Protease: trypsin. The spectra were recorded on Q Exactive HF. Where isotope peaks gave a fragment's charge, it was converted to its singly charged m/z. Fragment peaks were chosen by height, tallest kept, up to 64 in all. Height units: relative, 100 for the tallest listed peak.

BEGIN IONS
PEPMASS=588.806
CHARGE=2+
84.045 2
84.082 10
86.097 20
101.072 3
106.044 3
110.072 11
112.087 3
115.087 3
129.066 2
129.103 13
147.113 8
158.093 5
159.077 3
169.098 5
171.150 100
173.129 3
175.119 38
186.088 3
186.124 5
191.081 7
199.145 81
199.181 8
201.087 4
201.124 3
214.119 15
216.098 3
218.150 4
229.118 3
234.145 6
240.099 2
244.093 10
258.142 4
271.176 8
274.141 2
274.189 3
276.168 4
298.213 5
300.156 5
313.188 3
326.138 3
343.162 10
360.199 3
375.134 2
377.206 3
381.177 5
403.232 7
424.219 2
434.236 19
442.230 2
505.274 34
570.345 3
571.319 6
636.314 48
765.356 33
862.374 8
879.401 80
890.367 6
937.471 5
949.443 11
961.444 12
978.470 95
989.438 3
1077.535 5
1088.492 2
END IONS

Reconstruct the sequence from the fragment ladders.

The precursor m/z of 588.806 at charge 2+ translates to a neutral mass of 1175.597 Da.

From a start of water plus a proton (19.018), the y ions read from the C-terminal end:
y1 175.119: +156.101 = R
y2 276.168: +101.049 = T
y4 434.236: +158.068 = a mass that would fit A + S, or G + T
y5 505.274: +71.038 = A
y6 636.314: +131.040 = M
y7 765.356: +129.042 = E
y8 879.401: +114.045 = N
y9 978.470: +99.069 = V
y10 1077.535: +99.065 = V
Delta mass, final y ion to intact peptide (MH+): 99.07 = V

Starting from a proton (1.007), the b series reads from the N-terminus:
b2 199.145: +198.138 = perhaps V + V
b3 298.213: +99.068 = V

That gives VVVNEMA<158.068>TR; these steps do not settle the rest.

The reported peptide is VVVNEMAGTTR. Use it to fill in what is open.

Gap 158.068 -> GT (158.069)
The peptide's calculated mass is 1175.597 Da.

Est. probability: 99%
Peak labels:
175.119,y1
276.168,y2
434.236,y4
505.274,y5
636.314,y6
765.356,y7
879.401,y8
978.470,y9
1077.535,y10
199.145,b2
298.213,b3
158.093,y1-17
862.374,y8-17
961.444,y9-17
171.150,a2
101.072,AG-28 internal
129.066,AG internal
159.077,GT internal
186.124,VN-28 internal
214.119,VN internal
216.098,NE-28 internal
244.093,NE internal
313.188,VVN internal
343.162,VNE internal
375.134,NEM internal
442.230,VVNE internal
84.045,immonium E-18
112.087,immonium R-17